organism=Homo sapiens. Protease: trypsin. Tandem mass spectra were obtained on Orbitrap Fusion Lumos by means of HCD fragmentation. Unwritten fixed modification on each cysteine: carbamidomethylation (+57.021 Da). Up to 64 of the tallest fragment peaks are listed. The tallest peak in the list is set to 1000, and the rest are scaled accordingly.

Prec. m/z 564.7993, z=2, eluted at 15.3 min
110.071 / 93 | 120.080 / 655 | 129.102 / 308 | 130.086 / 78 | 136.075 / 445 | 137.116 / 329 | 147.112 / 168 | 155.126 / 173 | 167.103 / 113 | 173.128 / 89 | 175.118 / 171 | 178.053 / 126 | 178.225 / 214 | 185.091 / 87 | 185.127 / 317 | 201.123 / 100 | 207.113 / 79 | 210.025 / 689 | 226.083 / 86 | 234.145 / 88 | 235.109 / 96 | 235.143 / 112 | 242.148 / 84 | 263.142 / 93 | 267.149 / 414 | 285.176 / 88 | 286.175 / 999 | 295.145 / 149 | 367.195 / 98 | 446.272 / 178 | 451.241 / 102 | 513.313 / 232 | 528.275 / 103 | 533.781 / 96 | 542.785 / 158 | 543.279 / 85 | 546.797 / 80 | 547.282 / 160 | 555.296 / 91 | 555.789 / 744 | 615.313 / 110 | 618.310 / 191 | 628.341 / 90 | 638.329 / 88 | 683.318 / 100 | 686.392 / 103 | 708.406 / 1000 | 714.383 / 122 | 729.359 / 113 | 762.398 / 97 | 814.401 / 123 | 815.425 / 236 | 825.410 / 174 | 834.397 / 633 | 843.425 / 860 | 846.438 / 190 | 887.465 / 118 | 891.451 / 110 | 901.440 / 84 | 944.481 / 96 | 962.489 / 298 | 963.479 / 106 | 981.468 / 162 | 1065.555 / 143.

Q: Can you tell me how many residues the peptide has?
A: 9 residues in total.

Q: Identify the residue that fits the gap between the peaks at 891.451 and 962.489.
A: That is a gap of 71.038, so it matches alanine (A) (residue mass 71.037).

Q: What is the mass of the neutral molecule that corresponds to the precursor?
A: It comes to 1127.584 Da, via (m/z − 1.00728) × 2.

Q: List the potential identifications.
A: R(+10)AEFTVETR(+10)
Posterior probability: 99%

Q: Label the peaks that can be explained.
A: immonium F 120.080, y1 185.127, y2 286.175, b3 367.195, parent-H2O²⁺ 555.789, b5 615.313, a6 686.392, b6 714.383, y6 762.398, a7 815.425, b7-H2O 825.410, b7 843.425, y7 891.451, b8 944.481, y8 962.489

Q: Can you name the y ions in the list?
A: y1, y2, y6, y7 and y8.

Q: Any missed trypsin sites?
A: No.

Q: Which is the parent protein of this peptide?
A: Filamin-A (FLNA, P21333), residues 301 to 309.

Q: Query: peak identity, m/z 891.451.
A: The ion observed at m/z 891.451 is y7. It represents the last 7 residues (EFTVETR), charge 1+.